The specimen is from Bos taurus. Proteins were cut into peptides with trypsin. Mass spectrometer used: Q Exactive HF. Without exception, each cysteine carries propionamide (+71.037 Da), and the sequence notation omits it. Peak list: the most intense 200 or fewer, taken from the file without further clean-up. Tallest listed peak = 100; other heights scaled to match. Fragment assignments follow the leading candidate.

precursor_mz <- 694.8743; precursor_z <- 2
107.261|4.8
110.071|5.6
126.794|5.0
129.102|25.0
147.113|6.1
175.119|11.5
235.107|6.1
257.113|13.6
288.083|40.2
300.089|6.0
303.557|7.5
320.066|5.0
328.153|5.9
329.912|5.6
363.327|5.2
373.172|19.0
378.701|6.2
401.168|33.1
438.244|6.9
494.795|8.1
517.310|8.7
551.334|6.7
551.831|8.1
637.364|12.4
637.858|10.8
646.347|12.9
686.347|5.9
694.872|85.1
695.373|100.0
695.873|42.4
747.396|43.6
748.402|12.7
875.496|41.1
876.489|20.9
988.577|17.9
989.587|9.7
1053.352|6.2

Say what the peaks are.
y1 +R 175.119
y5 517.310
y6 +E 646.347
y7 +T 747.396
y8 +K 875.496
y8++ 438.244
y9 +I 988.577
y9++ 494.795
y10++ +I 551.334
y12++ +GD 637.364
b3 +DGD 288.083
b4 +I 401.168
a4 373.172
precursor++ 694.872
y10++ isotope 551.831
precursor++ isotope 695.373
precursor++ 2nd isotope 695.873
y7 isotope 748.402
y9 isotope 989.587

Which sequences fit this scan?
1) DGDIIKTEGATLR: 99%

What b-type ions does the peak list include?
b3 and b4.

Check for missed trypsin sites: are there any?
Yes, 1; the enzyme did not cut after K6.